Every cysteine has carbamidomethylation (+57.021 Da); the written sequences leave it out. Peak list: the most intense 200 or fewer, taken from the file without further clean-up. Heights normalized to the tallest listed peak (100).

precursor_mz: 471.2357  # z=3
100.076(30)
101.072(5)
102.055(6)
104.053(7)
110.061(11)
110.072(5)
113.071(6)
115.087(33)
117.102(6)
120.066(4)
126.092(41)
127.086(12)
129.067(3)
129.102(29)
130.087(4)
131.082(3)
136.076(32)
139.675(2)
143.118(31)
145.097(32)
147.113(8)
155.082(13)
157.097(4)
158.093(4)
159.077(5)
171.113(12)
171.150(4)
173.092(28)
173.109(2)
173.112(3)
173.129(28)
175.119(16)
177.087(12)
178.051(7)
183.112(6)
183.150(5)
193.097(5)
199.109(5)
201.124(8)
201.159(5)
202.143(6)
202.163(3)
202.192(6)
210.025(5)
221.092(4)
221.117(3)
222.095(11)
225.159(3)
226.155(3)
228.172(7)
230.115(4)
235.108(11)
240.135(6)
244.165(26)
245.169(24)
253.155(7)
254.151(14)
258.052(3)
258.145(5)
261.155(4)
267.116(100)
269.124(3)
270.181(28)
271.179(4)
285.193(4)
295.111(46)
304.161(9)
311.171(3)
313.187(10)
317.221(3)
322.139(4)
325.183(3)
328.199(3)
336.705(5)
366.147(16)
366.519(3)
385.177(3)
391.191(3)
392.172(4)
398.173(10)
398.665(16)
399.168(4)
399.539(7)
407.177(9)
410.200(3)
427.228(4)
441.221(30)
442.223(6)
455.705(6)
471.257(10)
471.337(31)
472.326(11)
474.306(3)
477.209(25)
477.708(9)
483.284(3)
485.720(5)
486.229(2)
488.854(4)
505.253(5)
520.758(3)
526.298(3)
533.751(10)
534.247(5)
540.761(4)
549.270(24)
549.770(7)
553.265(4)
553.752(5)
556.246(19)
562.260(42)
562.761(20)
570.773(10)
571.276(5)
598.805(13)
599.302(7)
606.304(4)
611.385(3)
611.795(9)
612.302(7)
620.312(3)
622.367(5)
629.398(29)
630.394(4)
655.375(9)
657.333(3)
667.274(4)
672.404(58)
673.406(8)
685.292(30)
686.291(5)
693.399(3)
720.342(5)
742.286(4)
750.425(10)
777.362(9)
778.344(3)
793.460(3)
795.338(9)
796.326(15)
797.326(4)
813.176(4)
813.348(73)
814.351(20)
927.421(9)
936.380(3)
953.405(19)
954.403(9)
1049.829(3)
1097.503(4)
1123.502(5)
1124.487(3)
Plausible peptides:
#1 ATVGLR[Deamidated]QEDHER	very likely
Modified residues: citrullination on R6
Elemental formula: C57H94N20O22
Calculated mass: 1410.6852 Da
Share of listed intensity explained: 38%
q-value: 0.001
Observed mass: 1410.685 Da
Order taken from the database: A1-T2, G4-L5
Peak annotations:
101.072	imm Q
102.055	imm E
110.072	imm H
145.097	a2
155.082	b2-H2O
158.093	y1-NH3
173.092	b2
175.119	y1
240.135	TVG-H2O internal
244.165	a3
254.151	b3-H2O
258.145	TVG internal
270.181	VGL internal
304.161	y2
311.171	b4-H2O
328.199	GLR[Deamidated] internal
398.173	y6-H2O(2+)
398.665	y6-NH3(2+)
399.168	y6-NH3(2+) iso1
407.177	y6(2+)
441.221	y3
442.223	y3 iso1
477.209	y7-NH3(2+)
477.708	y7-NH3(2+) iso1
485.720	y7(2+)
533.751	y8-NH3(2+)
556.246	y4
562.260	y9-NH3(2+)
562.761	y9-NH3(2+) iso1
570.773	y9(2+)
571.276	y9(2+) iso1
611.795	y10-NH3(2+)
612.302	y10-NH3(2+) iso1
620.312	y10(2+)
667.274	y5-H2O
685.292	y5
686.291	y5 iso1
795.338	y6-H2O
796.326	y6-NH3
797.326	y6-NH3 iso1
813.348	y6
814.351	y6 iso1
953.405	y7-NH3
954.403	y7-NH3 iso1
1123.502	y9-NH3

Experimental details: Protease for the digest: trypsin. The peptide ions were fragmented by HCD; the mass spectrometer was Q Exactive.